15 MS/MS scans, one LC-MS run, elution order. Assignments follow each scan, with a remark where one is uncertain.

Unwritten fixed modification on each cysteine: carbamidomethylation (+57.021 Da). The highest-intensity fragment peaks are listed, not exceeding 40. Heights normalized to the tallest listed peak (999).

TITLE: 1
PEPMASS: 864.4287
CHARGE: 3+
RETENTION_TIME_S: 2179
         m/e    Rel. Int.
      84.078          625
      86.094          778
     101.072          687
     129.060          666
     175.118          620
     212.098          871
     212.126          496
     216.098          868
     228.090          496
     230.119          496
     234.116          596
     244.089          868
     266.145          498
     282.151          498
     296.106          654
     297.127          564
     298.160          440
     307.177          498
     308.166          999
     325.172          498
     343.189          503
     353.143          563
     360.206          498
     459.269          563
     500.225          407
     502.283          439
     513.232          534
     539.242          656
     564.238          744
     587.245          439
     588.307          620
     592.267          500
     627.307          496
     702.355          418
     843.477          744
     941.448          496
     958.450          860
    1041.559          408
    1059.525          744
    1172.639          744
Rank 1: NPISGSAFNSATGSQLTN(deam)QANAVQGR (70%); alternatively NPISGSAFNSATGSQLTNQAN(deam)AVQGR (10%); alternatively NPISGSAFNSATGSQLTNQ(deam)ANAVQGR (5%)
The peaks do not settle the modification site.
Measured neutral mass: 2590.264 Da
Interpreted peaks for the leading candidate: 175.118 is y1 +R; 360.206 is y3 +QG; 459.269 is y4 +V; 843.477 is y8; 958.450 is y9 +N(deam); 1059.525 is y10 +T; 1172.639 is y11 +L; 212.098 is b2 +NP; 627.307 is b7; 941.448 is y9-NH3; 307.177 is b3-H2O; 308.166 is b3-NH3; 539.242 is b6-NH3; 216.098 is int GSA; 86.094 is Imm-L/I; 101.072 is Imm-Q

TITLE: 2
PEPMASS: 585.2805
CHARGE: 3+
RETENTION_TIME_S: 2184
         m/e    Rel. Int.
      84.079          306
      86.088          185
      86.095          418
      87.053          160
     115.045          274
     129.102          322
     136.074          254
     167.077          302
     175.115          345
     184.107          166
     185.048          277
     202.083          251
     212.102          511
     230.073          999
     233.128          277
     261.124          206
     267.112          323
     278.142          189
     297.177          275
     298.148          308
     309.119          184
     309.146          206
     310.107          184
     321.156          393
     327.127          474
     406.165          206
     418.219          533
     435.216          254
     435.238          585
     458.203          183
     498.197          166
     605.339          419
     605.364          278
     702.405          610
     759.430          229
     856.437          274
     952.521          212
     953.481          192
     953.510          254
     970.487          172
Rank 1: NN(deam)IDPNDPNGPGLPYR (60%); alternatively N(deam)NIDPNDPNGPGLPYR (35%)
The peaks do not settle the modification site.
Measured neutral mass: 1752.820 Da
Interpreted peaks for the leading candidate: 175.115 is y1 +R; 435.238 is y3 +PY; 605.339 is y5 +GL; 702.405 is y6 +P; 759.430 is y7 +G; 970.487 is y9 +PN; 230.073 is b2 +NN(deam); 458.203 is b4 +ID; 321.156 is y2-NH3; 418.219 is y3-NH3; 856.437 is y8-NH3; 953.481 is y9-NH3; 87.053 is a1; 202.083 is a2; 184.107 is int PN-CO; 212.102 is int PN; 233.128 is int PY-CO; 261.124 is int PY; 327.127 is int DPN; 86.095 is Imm-L/I; 136.074 is Imm-Y

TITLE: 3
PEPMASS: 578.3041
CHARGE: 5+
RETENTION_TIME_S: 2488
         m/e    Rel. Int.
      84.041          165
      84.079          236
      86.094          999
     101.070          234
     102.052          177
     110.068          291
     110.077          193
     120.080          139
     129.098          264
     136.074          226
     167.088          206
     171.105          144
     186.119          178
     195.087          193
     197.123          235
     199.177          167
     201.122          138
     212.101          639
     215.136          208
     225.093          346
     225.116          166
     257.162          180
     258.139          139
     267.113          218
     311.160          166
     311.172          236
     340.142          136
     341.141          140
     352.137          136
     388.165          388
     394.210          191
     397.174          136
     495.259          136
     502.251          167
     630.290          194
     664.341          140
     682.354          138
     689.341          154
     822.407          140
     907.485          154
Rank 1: ELEPNVILGAN(deam)GIDRHENIIGHGYQK (45%); alternatively ELEPNVILGANGIDRHEN(deam)IIGHGYQK (10%); alternatively ELEPNVILGANGIDRHENIIGHGYQK as its M+1 isotope (5%)
Either deamidation, or the instrument picked a heavier isotope.
Measured neutral mass: 2886.484 Da
Interpreted peaks for the leading candidate: 495.259 is y4; 689.341 is y6 +GH; 682.354 is b6; 257.162 is y2-H2O; 258.139 is y2-NH3; 225.116 is b2-H2O; 664.341 is b6-H2O; 102.052 is a1; 215.136 is a2; 311.172 is int PNV; 341.141 is int EPN; 84.079 is Imm-K-NH3; 86.094 is Imm-L/I; 101.070 is Imm-Q; 136.074 is Imm-Y

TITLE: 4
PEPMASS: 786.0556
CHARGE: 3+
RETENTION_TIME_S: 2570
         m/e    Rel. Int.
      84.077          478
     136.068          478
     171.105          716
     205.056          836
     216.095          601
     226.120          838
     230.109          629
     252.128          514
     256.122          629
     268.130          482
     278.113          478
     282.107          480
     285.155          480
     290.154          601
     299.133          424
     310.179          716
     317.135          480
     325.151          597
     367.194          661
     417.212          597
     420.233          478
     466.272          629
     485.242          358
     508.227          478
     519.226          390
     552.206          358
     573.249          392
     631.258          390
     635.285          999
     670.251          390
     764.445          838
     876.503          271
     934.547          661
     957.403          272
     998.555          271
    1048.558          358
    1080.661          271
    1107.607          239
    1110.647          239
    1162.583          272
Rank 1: M(ox)GIVSSQTNN(deam)GAMNGIGIQVGYK (65%); alternatively M(ox)GIVSSQTN(deam)NGAMNGIGIQVGYK (10%); alternatively M(ox)GIVSSQTNNGAMNGIGIQVGYK as its M+1 isotope (5%)
Either deamidation, or the instrument picked a heavier isotope.
Measured neutral mass: 2355.145 Da
Interpreted peaks for the leading candidate: 310.179 is y2 +YK; 367.194 is y3 +G; 466.272 is y4 +V; 764.445 is y7 +GIQ; 934.547 is y9 +GI; 1048.558 is y10 +N; 205.056 is b2 +M(ox)G; 417.212 is b4 +IV; 1162.583 is y11-NH3; 573.249 is b6-H2O; 290.154 is a3; 285.155 is int NGI

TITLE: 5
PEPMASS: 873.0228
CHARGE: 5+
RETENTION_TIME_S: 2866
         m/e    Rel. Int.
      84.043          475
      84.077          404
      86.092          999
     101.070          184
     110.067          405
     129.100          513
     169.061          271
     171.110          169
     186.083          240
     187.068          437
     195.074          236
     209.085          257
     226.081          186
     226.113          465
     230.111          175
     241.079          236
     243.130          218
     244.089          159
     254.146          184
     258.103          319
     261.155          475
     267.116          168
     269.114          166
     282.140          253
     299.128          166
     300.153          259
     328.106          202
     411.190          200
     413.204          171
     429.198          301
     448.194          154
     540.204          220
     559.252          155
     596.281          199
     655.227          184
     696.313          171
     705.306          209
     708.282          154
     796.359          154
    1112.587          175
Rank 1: EGLENAQESM(ox)QYFHQETGLLLNAAKN(deam)GEEHSAEGLGTVNK (30%); alternatively EGLENAQESM(ox)QYFHQETGLLLNAAKNGEEHSAEGLGTVNK as its M+1 isotope (15%); alternatively EGLENAQESM(ox)QYFHQETGLLLN(deam)AAKNGEEHSAEGLGTVNK (5%)
Either deamidation, or the instrument picked a heavier isotope.
Measured neutral mass: 4360.078 Da
Interpreted peaks for the leading candidate: 261.155 is y2 +NK; 1112.587 is y11; 187.068 is b2 +EG; 300.153 is b3 +L; 429.198 is b4 +E; 129.100 is y1-H2O; 169.061 is b2-H2O; 282.140 is b3-H2O; 411.190 is b4-H2O; 596.281 is b6-H2O; 258.103 is int AEG; 448.194 is int YFH; 84.043 is Imm-E-H2O; 101.070 is Imm-Q

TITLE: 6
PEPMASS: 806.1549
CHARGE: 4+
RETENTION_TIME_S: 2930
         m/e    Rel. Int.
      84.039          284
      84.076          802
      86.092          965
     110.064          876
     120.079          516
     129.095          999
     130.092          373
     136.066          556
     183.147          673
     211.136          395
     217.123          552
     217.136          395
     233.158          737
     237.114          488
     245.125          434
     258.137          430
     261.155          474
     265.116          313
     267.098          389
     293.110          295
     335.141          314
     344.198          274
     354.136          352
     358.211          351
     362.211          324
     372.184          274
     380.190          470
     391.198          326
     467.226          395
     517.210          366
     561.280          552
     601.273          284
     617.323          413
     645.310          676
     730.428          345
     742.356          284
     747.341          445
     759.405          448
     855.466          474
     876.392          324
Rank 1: KYSEHIPFPIFLTYTDTKYEGEGDNQK as its M+1 isotope (60%)
Measured neutral mass: 3220.590 Da (M+1 peak)
Interpreted peaks: 561.280 is y5; 747.341 is y7 +GE; 876.392 is y8 +E; 645.310 is b5; 855.466 is b7 +IP; 130.092 is y1-NH3; 372.184 is y3-NH3; 617.323 is a5; 120.079 is Imm-F

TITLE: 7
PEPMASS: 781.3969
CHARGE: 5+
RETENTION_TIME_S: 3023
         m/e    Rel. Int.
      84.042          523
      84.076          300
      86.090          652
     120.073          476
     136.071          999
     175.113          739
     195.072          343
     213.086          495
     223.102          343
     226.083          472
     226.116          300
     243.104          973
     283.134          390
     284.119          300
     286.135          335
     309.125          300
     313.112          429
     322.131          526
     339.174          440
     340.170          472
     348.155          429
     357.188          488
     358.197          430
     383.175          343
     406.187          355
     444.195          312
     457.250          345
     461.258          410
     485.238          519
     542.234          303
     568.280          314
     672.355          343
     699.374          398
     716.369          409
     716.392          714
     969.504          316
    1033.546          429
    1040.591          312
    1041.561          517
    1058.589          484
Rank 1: KNNPYSPQGIETNYYLNQNSYNQIQTINQELGR as its M+1 isotope (30%); alternatively KNNPYSPQGIETNYYLNQNTYNQVQTINQELGR as its M+1 isotope (10%); alternatively KNNPYSPQGIETNYYLNQNSYN(deam)QIQTINQELGR (5%)
Measured neutral mass: 3901.948 Da (M+1 peak)
Interpreted peaks for the leading candidate: 175.113 is y1 +R; 716.369 is y6; 1058.589 is y9 +QTI; 357.188 is b3 +KNN; 457.250 is y4-NH3; 1041.561 is y9-NH3; 226.116 is b2-NH3; 339.174 is b3-H2O; 340.170 is b3-NH3; 485.238 is b9-NH3++; 348.155 is int PYS; 84.042 is Imm-E-H2O

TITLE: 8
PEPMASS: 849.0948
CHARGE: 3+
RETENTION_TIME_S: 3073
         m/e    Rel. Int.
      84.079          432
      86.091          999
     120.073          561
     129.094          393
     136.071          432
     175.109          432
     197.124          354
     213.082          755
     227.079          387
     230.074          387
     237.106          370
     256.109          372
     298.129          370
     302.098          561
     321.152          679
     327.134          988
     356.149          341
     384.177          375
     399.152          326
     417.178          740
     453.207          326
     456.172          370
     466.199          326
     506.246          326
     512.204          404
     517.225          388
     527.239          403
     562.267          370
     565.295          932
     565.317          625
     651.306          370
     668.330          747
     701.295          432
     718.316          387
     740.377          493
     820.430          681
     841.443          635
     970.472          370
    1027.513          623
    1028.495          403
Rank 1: YPDNEVLIVTTGSQGETMSALYR as its M+1 isotope (60%)
Measured neutral mass: 2544.263 Da (M+1 peak)
Interpreted peaks: 740.377 is y6; 841.443 is y7 +T; 970.472 is y8 +E; 1027.513 is y9 +G; 718.316 is b6; 321.152 is y2-NH3; 701.295 is b6-NH3; 136.071 is a1; 327.134 is int PDN; 668.330 is int PDNEVL

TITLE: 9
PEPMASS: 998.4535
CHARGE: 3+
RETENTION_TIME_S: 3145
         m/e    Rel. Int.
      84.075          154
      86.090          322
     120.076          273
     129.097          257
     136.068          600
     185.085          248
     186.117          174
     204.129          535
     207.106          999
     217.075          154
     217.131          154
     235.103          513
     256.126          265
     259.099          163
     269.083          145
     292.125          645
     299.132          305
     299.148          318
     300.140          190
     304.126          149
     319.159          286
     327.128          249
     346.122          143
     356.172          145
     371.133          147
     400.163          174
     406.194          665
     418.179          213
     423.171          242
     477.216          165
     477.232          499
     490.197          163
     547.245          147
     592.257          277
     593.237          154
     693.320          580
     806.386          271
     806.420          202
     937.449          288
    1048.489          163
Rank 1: SSSGNNGGSSGNGTSQITTAYQMLTDASDGK (90%)
Formula: C117H189N37O53S
Mass error: +14.5 ppm
Measured neutral mass: 2992.339 Da
Stretches of unproven order: S1-Q22, G30-K31
Interpreted peaks: 204.129 is y2 +GK; 319.159 is y3 +D; 406.194 is y4 +S; 477.232 is y5 +A; 592.257 is y6 +D; 693.320 is y7 +T; 806.386 is y8 +L; 937.449 is y9 +M; 1048.489 is y10-NH3; 259.099 is int SGN; 423.171 is int YQM

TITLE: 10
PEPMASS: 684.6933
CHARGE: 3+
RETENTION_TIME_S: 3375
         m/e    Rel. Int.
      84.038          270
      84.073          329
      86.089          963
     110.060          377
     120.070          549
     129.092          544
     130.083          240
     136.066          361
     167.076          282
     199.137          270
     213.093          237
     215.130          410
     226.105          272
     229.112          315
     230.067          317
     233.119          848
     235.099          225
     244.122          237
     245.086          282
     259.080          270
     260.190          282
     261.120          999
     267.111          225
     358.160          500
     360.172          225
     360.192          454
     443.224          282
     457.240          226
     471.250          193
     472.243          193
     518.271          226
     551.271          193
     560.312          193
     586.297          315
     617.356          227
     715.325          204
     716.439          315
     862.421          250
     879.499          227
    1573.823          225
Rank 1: NN(deam)DKIEFLTPYVVEEIK (55%); alternatively N(deam)NDKIEFLTPYVVEEIK (45%)
The peaks do not settle the modification site.
Measured neutral mass: 2051.058 Da
Interpreted peaks for the leading candidate: 260.190 is y2 +IK; 518.271 is y4 +EE; 617.356 is y5 +V; 716.439 is y6 +V; 879.499 is y7 +Y; 586.297 is b5; 715.325 is b6 +E; 358.160 is b6++; 862.421 is b7 +F; 130.083 is y1-NH3; 360.192 is int PYV; 457.240 is int VVEE; 471.250 is int VEEI; 472.243 is int N(deam)DKI

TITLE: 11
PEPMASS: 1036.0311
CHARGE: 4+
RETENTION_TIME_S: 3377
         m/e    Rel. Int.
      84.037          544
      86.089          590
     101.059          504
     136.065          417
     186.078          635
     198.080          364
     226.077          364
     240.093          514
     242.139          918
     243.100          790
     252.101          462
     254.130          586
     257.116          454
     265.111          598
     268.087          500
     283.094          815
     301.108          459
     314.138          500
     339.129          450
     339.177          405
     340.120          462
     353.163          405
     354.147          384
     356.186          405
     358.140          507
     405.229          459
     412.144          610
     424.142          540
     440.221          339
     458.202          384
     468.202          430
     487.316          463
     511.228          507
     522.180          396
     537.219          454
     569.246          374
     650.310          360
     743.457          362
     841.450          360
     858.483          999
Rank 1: NGSSGASGATGSDGQTYSTQAIQYLQRQQNILN(deam)NAANLLK (20%); alternatively NGSSGASGATGSDGQTYSTQAIQYLQRQQNILNNAANLLK as its M+1 isotope (10%); alternatively N(deam)GSSGASGATGSDGQTYSTQAIQYLQRQQNILNNAANLLK (10%); alternatively NGSSGASGATGSDGQTYSTQAIQYLQRQQNILNN(deam)AANLLK (5%)
Measured neutral mass: 4140.095 Da
Interpreted peaks for the leading candidate: 487.316 is y4; 743.457 is y7 +NAA; 858.483 is y8 +N(deam); 841.450 is y8-NH3

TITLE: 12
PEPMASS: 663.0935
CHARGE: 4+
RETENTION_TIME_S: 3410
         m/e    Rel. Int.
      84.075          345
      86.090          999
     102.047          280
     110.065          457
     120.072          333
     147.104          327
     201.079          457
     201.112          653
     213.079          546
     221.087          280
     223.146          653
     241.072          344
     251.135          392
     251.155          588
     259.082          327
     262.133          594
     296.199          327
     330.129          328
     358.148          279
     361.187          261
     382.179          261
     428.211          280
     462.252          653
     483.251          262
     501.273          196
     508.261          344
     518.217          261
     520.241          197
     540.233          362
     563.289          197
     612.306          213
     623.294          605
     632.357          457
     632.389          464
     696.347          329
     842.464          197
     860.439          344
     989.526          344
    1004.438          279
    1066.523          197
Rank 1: HIQEN(deam)GKEPDLEVVAEEVGLSLDK (85%)
Formula: C114H185N29O43
Mass error: +10.1 ppm
Measured neutral mass: 2648.345 Da
Stretches of unproven order: H1-I2, Q3-E4, G6-E12, V13-A15, E17-V18, G19-L20, S21-L22, D23-K24
Interpreted peaks: 262.133 is y2 +DK; 462.252 is y4 +SL; 632.357 is y6 +GL; 860.439 is y8 +EV; 989.526 is y9 +E; 251.155 is b2 +HI; 508.261 is b4 +QE; 623.294 is b5 +N(deam); 696.347 is b12++; 842.464 is y8-H2O; 361.187 is b3-H2O; 330.129 is int AEE

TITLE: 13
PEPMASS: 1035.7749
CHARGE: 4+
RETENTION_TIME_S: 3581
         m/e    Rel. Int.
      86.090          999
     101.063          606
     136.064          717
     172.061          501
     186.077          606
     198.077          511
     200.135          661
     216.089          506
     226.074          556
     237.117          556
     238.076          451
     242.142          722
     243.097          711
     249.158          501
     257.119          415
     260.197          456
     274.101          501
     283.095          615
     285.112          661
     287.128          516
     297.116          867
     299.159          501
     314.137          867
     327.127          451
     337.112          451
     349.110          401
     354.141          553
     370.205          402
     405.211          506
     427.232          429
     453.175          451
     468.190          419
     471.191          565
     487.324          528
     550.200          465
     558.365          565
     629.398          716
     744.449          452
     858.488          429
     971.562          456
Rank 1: NGASGTSDATGQNGQTYSQSAIQYLQGQQNILNN(deam)AANLLK (40%); alternatively NGSSGASGATGSDGQTYSTQAIQYLQRQQNILNNAANLLK (15%); alternatively NGASGTSDATGQNGQTYSQSAIQYLQGQQNILN(deam)NAANLLK (5%)
Measured neutral mass: 4139.070 Da
Interpreted peaks for the leading candidate: 260.197 is y2 +LK; 487.324 is y4 +NL; 558.365 is y5 +A; 629.398 is y6 +A; 744.449 is y7 +N(deam); 858.488 is y8 +N; 971.562 is y9 +L; 226.074 is b3-NH3; 471.191 is b6-NH3; 274.101 is int SDA; 370.205 is int AANL; 405.211 is int IQY; 427.232 is int LQGQ

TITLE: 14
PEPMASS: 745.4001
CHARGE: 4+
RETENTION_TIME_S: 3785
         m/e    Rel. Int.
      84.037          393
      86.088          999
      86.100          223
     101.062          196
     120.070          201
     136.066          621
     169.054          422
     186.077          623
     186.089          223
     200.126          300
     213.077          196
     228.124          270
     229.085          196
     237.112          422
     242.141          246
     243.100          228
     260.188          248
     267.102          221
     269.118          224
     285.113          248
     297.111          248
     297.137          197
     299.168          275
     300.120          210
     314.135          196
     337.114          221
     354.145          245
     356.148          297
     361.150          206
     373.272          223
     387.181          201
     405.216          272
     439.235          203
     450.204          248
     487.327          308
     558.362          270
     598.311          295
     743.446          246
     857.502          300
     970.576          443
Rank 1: GQTYSQSAIQYLQGQQNILNNAANLLK (90%)
Formula: C129H208N38O43
Mass error: +15.3 ppm
Measured neutral mass: 2977.571 Da
Stretches of unproven order: G1-Q2, T3-Y4, S5-I18, N21-A22, L25-K27
Interpreted peaks: 373.272 is y3 +LLK; 487.327 is y4 +N; 558.362 is y5 +A; 743.446 is y7 +NA; 857.502 is y8 +N; 970.576 is y9 +L; 186.089 is b2 +GQ; 450.204 is b4 +TY; 299.168 is int LQG; 405.216 is int IQY

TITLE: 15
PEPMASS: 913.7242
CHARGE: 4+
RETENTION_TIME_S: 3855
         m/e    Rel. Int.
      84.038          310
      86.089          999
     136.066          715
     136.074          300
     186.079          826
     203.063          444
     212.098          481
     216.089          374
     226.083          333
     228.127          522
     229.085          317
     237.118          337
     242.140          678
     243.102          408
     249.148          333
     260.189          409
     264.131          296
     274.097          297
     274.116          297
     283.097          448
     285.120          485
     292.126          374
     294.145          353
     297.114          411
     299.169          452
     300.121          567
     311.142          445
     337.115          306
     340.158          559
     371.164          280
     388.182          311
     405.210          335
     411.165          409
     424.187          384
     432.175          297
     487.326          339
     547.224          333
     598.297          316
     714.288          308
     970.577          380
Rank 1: SDATGQNGQTYSQSAIQYLQGQQNILNNAANLLK (60%)
Measured neutral mass: 3650.868 Da
Interpreted peaks: 260.189 is y2 +LK; 487.326 is y4 +NL; 970.577 is y9; 203.063 is b2 +SD; 274.097 is b3 +A; 432.175 is b5 +TG; 714.288 is b8-NH3; 136.074 is Imm-Y

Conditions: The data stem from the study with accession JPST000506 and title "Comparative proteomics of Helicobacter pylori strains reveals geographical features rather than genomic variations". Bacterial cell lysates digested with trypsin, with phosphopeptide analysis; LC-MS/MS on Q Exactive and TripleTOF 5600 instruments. Experimental condition: organism: Helicobacter pylori. Cleaved with trypsin.